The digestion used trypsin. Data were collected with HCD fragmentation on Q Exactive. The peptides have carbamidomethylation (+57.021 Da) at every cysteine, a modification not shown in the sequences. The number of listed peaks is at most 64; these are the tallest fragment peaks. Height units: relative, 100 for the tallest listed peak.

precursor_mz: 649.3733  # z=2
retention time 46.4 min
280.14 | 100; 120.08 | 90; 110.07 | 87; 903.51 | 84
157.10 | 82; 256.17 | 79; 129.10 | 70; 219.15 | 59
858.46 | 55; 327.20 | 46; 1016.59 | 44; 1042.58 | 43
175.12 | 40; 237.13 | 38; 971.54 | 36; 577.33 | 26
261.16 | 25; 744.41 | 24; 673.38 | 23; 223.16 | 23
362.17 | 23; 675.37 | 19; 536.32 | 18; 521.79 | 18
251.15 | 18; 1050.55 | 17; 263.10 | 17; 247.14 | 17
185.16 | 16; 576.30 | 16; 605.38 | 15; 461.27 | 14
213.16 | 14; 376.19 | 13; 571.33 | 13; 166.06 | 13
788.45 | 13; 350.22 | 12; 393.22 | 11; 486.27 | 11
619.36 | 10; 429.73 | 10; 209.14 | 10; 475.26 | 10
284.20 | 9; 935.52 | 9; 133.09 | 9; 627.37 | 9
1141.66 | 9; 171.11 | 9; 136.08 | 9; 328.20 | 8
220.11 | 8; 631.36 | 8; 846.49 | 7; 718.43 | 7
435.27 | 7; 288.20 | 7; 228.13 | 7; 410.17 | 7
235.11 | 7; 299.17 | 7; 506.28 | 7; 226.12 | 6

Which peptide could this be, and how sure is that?
[+43.0058]-IVALNAHTFLR
How sure: 0.90

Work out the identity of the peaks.
110.07 = imm(H), 120.08 = imm(F), 129.10 = a1, 157.10 = b1, 171.11 = VA internal, 175.12 = y1, 228.13 = LN internal, 256.17 = b2, 284.20 = VAL internal, 288.20 = y2, 299.17 = ALN internal, 327.20 = b3, 429.73 = y7(2+), 435.27 = y3, 486.27 = y8(2+), 521.79 = y9(2+), 536.32 = y4, 571.33 = y10(2+), 673.38 = y5, 744.41 = y6, 858.46 = y7, 971.54 = y8, 1042.58 = y9, 1141.66 = y10